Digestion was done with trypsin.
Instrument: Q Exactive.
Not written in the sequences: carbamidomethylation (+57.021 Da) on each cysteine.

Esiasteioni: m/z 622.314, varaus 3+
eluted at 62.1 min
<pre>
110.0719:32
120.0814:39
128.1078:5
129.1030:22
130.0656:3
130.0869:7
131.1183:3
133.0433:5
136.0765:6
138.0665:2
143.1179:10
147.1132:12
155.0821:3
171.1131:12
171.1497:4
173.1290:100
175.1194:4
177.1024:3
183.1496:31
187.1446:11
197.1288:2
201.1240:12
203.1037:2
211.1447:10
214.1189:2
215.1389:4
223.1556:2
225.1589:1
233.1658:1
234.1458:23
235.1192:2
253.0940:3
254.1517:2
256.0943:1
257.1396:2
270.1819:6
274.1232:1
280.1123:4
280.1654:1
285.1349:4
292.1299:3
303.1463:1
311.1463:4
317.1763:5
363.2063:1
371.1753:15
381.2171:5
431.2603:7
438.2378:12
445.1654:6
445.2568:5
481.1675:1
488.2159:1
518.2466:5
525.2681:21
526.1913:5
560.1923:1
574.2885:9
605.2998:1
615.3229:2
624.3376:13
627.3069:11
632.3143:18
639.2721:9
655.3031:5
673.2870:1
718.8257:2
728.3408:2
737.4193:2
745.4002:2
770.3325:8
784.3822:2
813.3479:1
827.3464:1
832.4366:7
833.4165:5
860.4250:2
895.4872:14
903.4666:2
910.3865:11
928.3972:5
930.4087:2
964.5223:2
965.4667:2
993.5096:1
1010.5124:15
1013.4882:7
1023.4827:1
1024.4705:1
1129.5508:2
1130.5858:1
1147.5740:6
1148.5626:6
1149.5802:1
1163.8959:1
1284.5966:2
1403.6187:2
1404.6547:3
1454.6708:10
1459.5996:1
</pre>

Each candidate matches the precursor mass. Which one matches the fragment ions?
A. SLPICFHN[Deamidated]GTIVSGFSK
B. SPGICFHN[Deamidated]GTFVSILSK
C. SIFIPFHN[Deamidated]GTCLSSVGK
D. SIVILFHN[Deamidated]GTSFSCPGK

Answer: A
Matching the b and y ions to the spectrum gives 14 for A, 2 for B, 4 for C and 2 for D.

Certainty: 99%
Peak labels: 110.0719 = imm(H), 120.0814 = imm(F), 129.1030 = y1-H2O, 130.0869 = y1-NH3, 133.0433 = imm(C(cam)), 147.1132 = y1, 173.1290 = a2, 183.1496 = int. LP-CO, 187.1446 = int. TI-CO, 197.1288 = int. TI-H2O, 201.1240 = b2, 211.1447 = int. LP, 215.1389 = int. TI, 234.1458 = y2, 253.0940 = int. HN[Deamidated], 257.1396 = int. FH-CO, 270.1819 = a3, 274.1232 = int. IC, 280.1654 = b3-H2O, 285.1349 = int. FH, 292.1299 = int. SGF, 363.2063 = y3-H2O, 371.1753 = int. PIC, 381.2171 = y3, 438.2378 = y4, 445.1654 = int. CFH, 518.2466 = int. PICF, 525.2681 = y5, 560.1923 = int. CFHN[Deamidated], 574.2885 = y11(2+), 624.3376 = y6, 655.3031 = int. PICFH, 718.8257 = y13-H2O(2+), 737.4193 = y7, 770.3325 = int. PICFHN[Deamidated], 784.3822 = y14(2+), 895.4872 = y9, 1010.5124 = y10, 1129.5508 = y11-H2O, 1147.5740 = y11, 1454.6708 = y13